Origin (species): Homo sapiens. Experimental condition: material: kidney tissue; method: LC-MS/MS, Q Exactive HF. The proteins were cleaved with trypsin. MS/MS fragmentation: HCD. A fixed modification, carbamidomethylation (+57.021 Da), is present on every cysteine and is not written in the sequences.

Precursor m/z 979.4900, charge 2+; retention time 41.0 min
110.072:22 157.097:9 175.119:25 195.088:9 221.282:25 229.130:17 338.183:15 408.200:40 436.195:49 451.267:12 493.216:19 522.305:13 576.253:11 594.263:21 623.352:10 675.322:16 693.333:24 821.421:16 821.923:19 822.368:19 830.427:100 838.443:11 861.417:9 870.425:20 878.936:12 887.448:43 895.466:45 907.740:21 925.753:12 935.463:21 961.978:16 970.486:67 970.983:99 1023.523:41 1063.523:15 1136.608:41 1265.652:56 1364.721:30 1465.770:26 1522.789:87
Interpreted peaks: immonium H at 110.072 | a(2) at 157.097 | y(1) at 175.119 | int. HG at 195.088 | y(2) at 338.183 | a(4) at 408.200 | b(4) at 436.195 | y(3) at 451.267 | b(5) at 493.216 | y(4) at 522.305 | b(6)-H2O at 576.253 | b(6) at 594.263 | y(5) at 623.352 | b(7)-H2O at 675.322 | b(7) at 693.333 | y(7)-NH3 at 821.421 | b(8) at 822.368 | y(15)(2+) at 830.427 | y(7) at 838.443 | y(16)-NH3(2+) at 878.936 | y(16)(2+) at 887.448 | y(8) at 895.466 | b(9) at 935.463 | p-H2O(2+) at 970.486 | p-NH3(2+) at 970.983 | y(9) at 1023.523 | b(10) at 1063.523 | y(10) at 1136.608 | y(11) at 1265.652 | y(12) at 1364.721 | y(13) at 1465.770 | y(14) at 1522.789
Best match: SPNHGTVELQGSQTALYR
Probability correct: 99%
Other contenders: none
Modified residues: none | Error: +0.0 ppm | Explained intensity: 88% | Protein's organism: Homo sapiens | Measured neutral mass: 1956.965 Da | Order taken from the database: S1-P2, S12-Q13